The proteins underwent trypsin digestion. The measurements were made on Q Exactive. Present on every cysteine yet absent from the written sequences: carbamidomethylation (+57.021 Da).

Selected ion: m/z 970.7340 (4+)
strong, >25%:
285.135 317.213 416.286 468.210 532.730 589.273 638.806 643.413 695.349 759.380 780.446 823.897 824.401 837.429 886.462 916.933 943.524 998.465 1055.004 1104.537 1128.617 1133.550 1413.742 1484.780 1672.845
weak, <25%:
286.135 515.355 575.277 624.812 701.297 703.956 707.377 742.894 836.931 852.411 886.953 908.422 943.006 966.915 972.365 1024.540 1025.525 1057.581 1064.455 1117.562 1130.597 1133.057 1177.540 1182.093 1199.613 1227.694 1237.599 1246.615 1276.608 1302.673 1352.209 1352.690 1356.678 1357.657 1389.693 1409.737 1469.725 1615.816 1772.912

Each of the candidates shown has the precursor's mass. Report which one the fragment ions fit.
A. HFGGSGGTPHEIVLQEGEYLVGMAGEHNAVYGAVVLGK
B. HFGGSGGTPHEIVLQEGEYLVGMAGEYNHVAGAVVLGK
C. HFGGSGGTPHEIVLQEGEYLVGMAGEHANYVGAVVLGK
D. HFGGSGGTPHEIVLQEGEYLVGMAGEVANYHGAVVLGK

Final answer: D, HFGGSGGTPHEIVLQEGEYLVGMAGEVANYHGAVVLGK. Per candidate, the matched b and y ions number 38 for A, 38 for B, 38 for C and 40 for D.

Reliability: high, 99%
Fragment ions:
285.135 → b2
416.286 → y4
468.210 → b10++
515.355 → y5
532.730 → b11++
589.273 → b12++
638.806 → b13++
643.413 → y7
695.349 → b14++
701.297 → b8
707.377 → y14++
742.894 → y15++
759.380 → b15++
823.897 → b16++
824.401 → b16++ iso1
836.931 → y17++
837.429 → y17++ iso1
852.411 → b17++
886.462 → y18++
908.422 → b18-NH3++
916.933 → b18++
943.006 → y19++
943.524 → y9
998.465 → b19++
1024.540 → y20++
1055.004 → b20++
1057.581 → y10
1064.455 → b11
1104.537 → b21++
1117.562 → y22++
1128.617 → y11
1133.057 → b22++
1133.550 → b22++ iso1
1177.540 → b12
1182.093 → y23++
1227.694 → y12
1237.599 → y24-NH3++
1276.608 → b13
1302.673 → y25++
1352.209 → y26++
1389.693 → b14
1413.742 → y14
1484.780 → y15
1615.816 → y16
1672.845 → y17